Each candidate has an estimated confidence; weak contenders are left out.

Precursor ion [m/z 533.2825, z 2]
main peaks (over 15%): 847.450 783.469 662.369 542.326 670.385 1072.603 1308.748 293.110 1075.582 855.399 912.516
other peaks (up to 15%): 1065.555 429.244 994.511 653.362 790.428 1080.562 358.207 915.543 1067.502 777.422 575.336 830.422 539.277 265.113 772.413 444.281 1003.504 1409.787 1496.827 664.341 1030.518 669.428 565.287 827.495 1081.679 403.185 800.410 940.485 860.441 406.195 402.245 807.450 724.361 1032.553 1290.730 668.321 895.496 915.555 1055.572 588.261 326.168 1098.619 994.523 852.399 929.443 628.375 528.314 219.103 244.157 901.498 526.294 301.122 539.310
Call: AFGQSSDLLK 99%
PTMs: none
Share of listed intensity explained: 28%
Backbone bonds with an ion: 5 of 9
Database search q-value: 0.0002
Protein match: Zinc finger and SCAN domain-containing protein 21 (Zscan21, Q07231)
Residues: 422-431
Organism: Mus musculus
Observed mass: 1064.550 Da
Order not fixed by the main ion series: S6-K10
Assigned peaks: y5 575.336; y6 662.369; y7-H2O 772.413; y7 790.428; y8-NH3 830.422; y8 847.450; y9 994.523; precursor 1065.555

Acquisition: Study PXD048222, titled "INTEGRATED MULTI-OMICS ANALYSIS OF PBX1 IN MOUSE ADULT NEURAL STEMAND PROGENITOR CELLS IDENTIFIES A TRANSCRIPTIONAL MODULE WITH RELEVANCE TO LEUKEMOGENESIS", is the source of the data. This sample is of Mus musculus origin. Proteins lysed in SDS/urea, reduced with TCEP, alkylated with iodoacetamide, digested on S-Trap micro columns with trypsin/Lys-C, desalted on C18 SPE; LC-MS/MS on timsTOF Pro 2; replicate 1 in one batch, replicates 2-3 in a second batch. For digestion, trypsin was used. Spectra from timsTOF Pro 2. Where isotope peaks gave a fragment's charge, it was converted to its singly charged m/z.